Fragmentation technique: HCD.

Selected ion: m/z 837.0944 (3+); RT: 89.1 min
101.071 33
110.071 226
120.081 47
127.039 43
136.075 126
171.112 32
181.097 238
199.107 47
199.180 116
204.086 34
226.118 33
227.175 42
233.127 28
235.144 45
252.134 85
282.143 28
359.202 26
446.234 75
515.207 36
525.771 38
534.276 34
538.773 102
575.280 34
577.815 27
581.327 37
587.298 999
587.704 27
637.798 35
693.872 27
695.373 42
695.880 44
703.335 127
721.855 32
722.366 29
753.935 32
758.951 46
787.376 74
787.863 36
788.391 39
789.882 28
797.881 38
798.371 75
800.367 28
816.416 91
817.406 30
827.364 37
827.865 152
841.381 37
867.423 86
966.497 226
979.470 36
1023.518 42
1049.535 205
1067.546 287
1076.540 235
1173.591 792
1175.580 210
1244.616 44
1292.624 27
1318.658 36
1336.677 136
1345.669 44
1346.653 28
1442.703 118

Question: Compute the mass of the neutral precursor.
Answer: A neutral mass of 2508.261 Da follows from (m/z − 1.00728) × 3.

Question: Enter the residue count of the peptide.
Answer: 24 residues in total.

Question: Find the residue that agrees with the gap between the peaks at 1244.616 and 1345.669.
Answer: The distance between the peaks is 101.053, which fits the residue mass of threonine (T), 101.048.

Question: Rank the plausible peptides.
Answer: LLSASHSGNVTPTAPPYLQESSPR (0.99)

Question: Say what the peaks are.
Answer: 359.202: y3 | 446.234: y4 | 575.280: y5 | 703.335: y6 | 816.416: y7 | 979.470: y8 | 1076.540: y9 | 538.773: y9 2+ | 1173.591: y10 | 587.298: y10 2+ | 1244.616: y11 | 1345.669: y12 | 1442.703: y13 | 721.855: y13 2+ | 227.175: b2 | 867.423: b9 | 966.497: b10 | 1067.546: b11 | 534.276: b11 2+ | 1336.677: b14 | 1049.535: b11-H2O | 525.771: b11-NH3 2+ | 1318.658: b14-H2O | 1023.518: b20-H2O 2+ | 199.180: a2 | 171.112: internal TP-CO | 181.097: internal TP-H2O | 199.107: internal TP | 101.071: imm. Q | 110.071: imm. H | 136.075: imm. Y